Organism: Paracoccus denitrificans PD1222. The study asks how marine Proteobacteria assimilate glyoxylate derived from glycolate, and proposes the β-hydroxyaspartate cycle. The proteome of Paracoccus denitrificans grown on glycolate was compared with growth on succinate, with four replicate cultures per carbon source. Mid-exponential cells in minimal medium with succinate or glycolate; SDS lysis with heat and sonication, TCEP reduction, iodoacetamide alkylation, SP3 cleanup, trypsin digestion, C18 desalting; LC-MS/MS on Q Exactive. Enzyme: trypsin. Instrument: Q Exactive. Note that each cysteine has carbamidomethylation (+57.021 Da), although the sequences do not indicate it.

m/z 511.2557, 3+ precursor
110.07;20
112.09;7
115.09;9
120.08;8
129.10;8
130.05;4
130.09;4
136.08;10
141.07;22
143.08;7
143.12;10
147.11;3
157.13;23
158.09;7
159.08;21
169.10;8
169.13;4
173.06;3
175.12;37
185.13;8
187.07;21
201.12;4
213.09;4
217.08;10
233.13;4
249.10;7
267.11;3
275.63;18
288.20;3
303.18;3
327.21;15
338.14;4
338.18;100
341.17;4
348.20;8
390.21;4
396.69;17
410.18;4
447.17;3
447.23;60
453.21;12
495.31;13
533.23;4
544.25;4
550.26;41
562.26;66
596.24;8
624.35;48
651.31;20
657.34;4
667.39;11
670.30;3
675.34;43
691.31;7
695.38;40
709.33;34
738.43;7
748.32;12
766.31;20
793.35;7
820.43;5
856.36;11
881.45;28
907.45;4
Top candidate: GLRPAEAADTPDYR
Match confidence: 0.99
Modifications: none | Elemental formula: C65H102N20O23 | Calculated mass: 1530.7427 Da | Share of listed intensity explained: 52% | Bonds covered: 9 of 13 | Precursor neutral mass: 1530.745 Da | Order not fixed by the main ion series: G1-R3, P4-A5, A8-D9
Peak labels:
| m/z | ion |
|---|---|
| 112.09 | imm R-NH3 |
| 115.09 | internal AA-CO |
| 136.08 | imm Y |
| 143.08 | internal AA |
| 143.12 | a2 |
| 158.09 | y1-NH3 |
| 159.08 | internal AD-CO |
| 169.10 | internal PA |
| 175.12 | y1 |
| 187.07 | internal AD |
| 213.09 | internal PD |
| 217.08 | internal DT |
| 275.63 | y4(2+) |
| 327.21 | b3 |
| 338.18 | y2 |
| 348.20 | b7(2+) |
| 453.21 | y3 |
| 495.31 | b5 |
| 533.23 | y4-NH3 |
| 550.26 | y4 |
| 624.35 | b6 |
| 651.31 | y5 |
| 667.39 | a7 |
| 695.38 | b7 |
| 881.45 | b9 |